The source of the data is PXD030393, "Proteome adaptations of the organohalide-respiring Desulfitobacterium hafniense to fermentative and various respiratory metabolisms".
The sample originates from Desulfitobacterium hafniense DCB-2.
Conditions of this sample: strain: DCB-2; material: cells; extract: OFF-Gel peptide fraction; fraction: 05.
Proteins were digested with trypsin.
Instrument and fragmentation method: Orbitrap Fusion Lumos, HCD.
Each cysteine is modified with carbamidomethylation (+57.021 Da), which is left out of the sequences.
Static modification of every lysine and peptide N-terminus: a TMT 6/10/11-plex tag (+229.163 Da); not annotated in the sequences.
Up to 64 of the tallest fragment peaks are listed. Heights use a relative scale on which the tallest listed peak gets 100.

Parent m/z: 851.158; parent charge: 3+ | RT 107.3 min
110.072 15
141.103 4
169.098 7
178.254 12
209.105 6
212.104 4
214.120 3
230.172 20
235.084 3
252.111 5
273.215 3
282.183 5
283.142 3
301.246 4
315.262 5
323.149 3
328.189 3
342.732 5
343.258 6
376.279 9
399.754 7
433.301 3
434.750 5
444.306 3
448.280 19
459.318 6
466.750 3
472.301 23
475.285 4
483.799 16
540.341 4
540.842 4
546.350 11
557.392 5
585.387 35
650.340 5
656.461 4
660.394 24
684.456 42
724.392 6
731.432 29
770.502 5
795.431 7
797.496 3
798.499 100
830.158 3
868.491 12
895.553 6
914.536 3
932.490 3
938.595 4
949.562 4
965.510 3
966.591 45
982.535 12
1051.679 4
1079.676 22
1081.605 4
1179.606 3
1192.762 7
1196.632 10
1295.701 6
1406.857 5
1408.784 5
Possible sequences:
1. LELVNPAIIVDVNHANSM[Oxidation]K, 99%
Share of listed intensity explained: 85%
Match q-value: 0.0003
Species: Desulfitobacterium hafniense
Ions assigned:
  376.279 y1
  724.392 y4
  795.431 y5
  932.490 y6
  466.750 y6 2+
  343.258 b1
  472.301 b2
  585.387 b3
  684.456 b4
  798.499 b5
  895.553 b6
  966.591 b7
  1079.676 b8
  1192.762 b9
  1406.857 b11
  914.536 b15 2+
  459.318 y2-CH4SO
  546.350 y3-CH4SO
  660.394 y4-CH4SO
  731.432 y5-CH4SO
  868.491 y6-CH4SO
  434.750 y6-CH4SO 2+
  982.535 y7-CH4SO
  1081.605 y8-CH4SO
  1196.632 y9-CH4SO
  1295.701 y10-CH4SO
  1408.784 y11-CH4SO
  949.562 b7-NH3
  315.262 a1
  444.306 a2
  557.392 a3
  656.461 a4
  770.502 a5
  938.595 a7
  1051.679 a8
  141.103 int. PA-CO
  169.098 int. PA
  209.105 int. HA
  212.104 int. NP
  214.120 int. VN
  252.111 int. NH
  282.183 int. PAI
  283.142 int. NPA
  323.149 int. NHA
  328.189 int. IVD
  110.072 imm. H
  230.172 cleaved tag